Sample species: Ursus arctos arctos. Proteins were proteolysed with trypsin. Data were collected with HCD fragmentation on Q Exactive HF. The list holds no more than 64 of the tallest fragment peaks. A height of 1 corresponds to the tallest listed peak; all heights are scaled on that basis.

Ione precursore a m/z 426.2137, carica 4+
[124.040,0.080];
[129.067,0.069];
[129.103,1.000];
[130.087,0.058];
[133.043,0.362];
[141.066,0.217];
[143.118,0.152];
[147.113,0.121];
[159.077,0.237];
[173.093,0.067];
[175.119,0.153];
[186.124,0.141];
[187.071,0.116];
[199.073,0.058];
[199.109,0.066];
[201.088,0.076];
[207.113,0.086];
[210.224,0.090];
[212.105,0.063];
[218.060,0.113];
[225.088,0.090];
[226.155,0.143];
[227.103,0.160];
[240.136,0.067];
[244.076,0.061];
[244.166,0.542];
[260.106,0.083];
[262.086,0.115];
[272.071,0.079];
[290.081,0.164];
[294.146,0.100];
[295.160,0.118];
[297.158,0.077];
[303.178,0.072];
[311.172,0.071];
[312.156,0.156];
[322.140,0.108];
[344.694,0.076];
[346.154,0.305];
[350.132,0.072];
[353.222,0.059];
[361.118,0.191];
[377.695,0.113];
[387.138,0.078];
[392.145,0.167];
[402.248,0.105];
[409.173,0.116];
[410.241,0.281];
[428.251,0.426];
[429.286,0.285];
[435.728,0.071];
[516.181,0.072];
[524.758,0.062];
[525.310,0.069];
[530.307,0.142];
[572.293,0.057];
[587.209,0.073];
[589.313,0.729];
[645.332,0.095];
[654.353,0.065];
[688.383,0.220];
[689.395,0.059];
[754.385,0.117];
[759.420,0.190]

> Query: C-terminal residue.
K, lysine.

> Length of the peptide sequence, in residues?
It has 15 residues.

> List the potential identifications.
GEKLPEC[Carbamidomethyl]EAVC[Carbamidomethyl]GKPK
Confidence: firm

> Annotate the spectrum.
129.103 -> y(1)-H2O | 589.313 -> y(5) | 244.166 -> y(2) | 428.251 -> b(4) | 133.043 -> immonium C(cam) | 346.154 -> internal-C[Carbamidomethyl]GK | 429.286 -> y(4) | 410.241 -> b(4)-H2O | 159.077 -> a(2) | 688.383 -> y(6) | 361.118 -> internal-C[Carbamidomethyl]EA | 759.420 -> y(7) | 226.155 -> y(2)-H2O | 147.113 -> y(1) | 295.160 -> y(5)++ | 187.071 -> b(2) | 297.158 -> b(3)-H2O | 344.694 -> y(6)++ | 516.181 -> internal-PEC[Carbamidomethyl]E | 435.728 -> y(8)-H2O++ | 525.310 -> b(5) | 654.353 -> b(6) | 130.087 -> y(1)-NH3 | 572.293 -> y(5)-NH3